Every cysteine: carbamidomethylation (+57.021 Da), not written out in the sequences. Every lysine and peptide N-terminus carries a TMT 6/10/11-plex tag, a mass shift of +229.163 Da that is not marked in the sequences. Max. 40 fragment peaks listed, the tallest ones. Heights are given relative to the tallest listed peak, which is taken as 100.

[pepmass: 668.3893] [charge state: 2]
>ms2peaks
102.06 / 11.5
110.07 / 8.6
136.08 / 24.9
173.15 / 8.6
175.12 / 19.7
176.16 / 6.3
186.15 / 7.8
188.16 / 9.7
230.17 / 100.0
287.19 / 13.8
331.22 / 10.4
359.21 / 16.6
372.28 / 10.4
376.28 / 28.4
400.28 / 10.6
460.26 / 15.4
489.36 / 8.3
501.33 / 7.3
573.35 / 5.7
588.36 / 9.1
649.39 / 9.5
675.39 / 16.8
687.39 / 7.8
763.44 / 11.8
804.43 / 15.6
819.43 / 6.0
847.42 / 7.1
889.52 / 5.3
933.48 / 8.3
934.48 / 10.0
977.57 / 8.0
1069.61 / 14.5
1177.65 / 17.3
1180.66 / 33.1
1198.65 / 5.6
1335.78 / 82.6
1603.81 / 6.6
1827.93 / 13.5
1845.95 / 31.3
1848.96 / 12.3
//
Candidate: ETINCLK (confidence 98%)
Elemental formula: C52[13C]8H104N12[15N]2O17S | Calculated monoisotopic mass: 1334.7634 Da | Precursor error: +0.5 ppm | Intensity explained: 50% | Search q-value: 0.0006 | Protein match: YEATS domain-containing protein 4 (YEATS4, O95619) | Organism: Homo sapiens | Measured neutral mass: 1334.764 Da | Residues the ladder does not order: none
What each peak is: 102.06 = imm E, 230.17 = intact tag, 331.22 = a1, 359.21 = b1, 376.28 = y1, 460.26 = b2, 489.36 = y2, 573.35 = b3, 649.39 = y3, 687.39 = b4, 763.44 = y4, 819.43 = a5, 847.42 = b5, 977.57 = y6, 1335.78 = p

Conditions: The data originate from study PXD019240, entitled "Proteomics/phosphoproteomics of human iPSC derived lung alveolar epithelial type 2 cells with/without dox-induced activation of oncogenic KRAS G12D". Organism(s): Homo sapiens. Sample conditions: strain: iPSC line with NKX2-1 GFP and SFTPC tdTomato reporters; material: iPSC-derived alveolar epithelial type 2 cells; genotype: doxycycline-inducible KRAS G12D in AAVS1; extract: whole proteome; tmt mix: doxycycline vs vehicle. The sample was digested using trypsin. Recorded on Q Exactive HF-X. The software merged each recognised isotope cluster into one peak at charge 1.